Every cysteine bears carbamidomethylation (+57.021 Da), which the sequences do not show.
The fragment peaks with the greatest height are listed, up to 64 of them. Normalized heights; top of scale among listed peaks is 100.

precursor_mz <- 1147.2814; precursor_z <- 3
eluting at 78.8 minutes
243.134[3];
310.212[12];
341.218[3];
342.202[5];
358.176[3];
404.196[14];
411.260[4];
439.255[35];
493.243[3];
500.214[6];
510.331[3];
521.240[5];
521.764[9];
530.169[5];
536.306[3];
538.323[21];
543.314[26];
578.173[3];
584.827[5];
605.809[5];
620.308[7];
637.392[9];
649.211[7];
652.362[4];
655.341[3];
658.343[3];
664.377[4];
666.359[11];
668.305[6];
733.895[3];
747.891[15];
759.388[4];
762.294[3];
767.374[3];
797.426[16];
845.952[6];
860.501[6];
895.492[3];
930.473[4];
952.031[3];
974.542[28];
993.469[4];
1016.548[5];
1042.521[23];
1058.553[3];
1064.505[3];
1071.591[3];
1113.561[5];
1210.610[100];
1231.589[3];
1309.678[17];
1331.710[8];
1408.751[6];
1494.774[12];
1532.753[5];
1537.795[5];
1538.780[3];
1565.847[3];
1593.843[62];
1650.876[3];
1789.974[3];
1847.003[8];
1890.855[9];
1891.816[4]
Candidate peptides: {"NIIVSHPVNPPYYVPVIEVVPAPWTDPEVAK": 0.99}
Intensity explained: 86%; Bond coverage: 20 of 30; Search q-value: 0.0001; From protein: 3-hydroxyacyl-CoA dehydrogenase (PSYICH_LOCUS10169, A0A9P0D389); Position in protein: 137-167; Taxon: Psylliodes chrysocephalus; Order not fixed by the main ion series: N1-I3, V4-H6, P7-V8, P23-W24, P27-K31
Annotation: 543.31 y5; 658.34 y6 +D; 759.39 y7 +T; 1042.52 y9 +PW; 521.76 y9++; 1113.56 y10 +A; 1210.61 y11 +P; 605.81 y11++; 1309.68 y12 +V; 655.34 y12++; 1408.75 y13 +V; 1537.80 y14 +E; 1650.88 y15 +I; 1847.00 y17 +PV; 341.22 b3 +NII; 664.38 b6 +VSH; 860.50 b8 +PV; 974.54 b9 +N; 1071.59 b10 +P; 536.31 b10++; 584.83 b11++ +P; 1331.71 b12 +Y; 666.36 b12++; 1494.77 b13 +Y; 747.89 b13++; 1593.84 b14 +V; 797.43 b14++; 845.95 b15++ +P; 1789.97 b16 +V; 895.49 b16++; 952.03 b17++ +I; 1016.55 b18++ +E; 1565.85 a14; 243.13 internal-IE; 310.21 internal-PVI; 342.20 internal-VIE; 358.18 internal-PPY; 439.26 internal-PVIE; 500.21 internal-PWTD; 521.24 internal-PPYY; 538.32 internal-PVIEV; 620.31 internal-PPYYV; 637.39 internal-PVIEVV; 668.31 internal-PAPWTD

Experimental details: The biological material was derived from Psylliodes chrysocephalus. The sample: material: whole body, adult females (pool of 4). Proteolysis was carried out with trypsin. Mass spectrometer: Q Exactive. Fragmentation method: HCD.